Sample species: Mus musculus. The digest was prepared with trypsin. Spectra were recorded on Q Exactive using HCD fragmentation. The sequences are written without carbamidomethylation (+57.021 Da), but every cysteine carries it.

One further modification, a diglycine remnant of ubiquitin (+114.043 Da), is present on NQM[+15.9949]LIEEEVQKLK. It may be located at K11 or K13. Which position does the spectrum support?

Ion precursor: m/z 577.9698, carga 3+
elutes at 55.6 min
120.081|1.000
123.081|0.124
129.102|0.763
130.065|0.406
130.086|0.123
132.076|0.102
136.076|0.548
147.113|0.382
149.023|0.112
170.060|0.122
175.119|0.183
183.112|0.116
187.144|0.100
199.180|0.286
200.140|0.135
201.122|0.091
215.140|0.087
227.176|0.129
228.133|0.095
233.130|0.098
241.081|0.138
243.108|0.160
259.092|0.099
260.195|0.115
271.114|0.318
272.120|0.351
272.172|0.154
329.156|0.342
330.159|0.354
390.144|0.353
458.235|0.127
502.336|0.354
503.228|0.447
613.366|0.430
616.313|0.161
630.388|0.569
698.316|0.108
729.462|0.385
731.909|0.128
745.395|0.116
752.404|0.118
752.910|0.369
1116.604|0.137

The answer is K11, corresponding to NQM[+15.9949]LIEEEVQK[+114.0429]LK. Looking at y1 at 147.113 and y2 at 260.195, the match is with K11, not with K13.

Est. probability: 99%
Identified fragments: 129.102 = y1-H2O | 630.388 = y4 | 503.228 = b4 | 613.366 = y4-NH3 | 729.462 = y5 | 147.113 = y1 | 502.336 = y3 | 390.144 = b3 | 616.313 = b5 | 243.108 = b2 | 1116.604 = y8 | 130.086 = y1-NH3 | 745.395 = y11++ | 260.195 = y2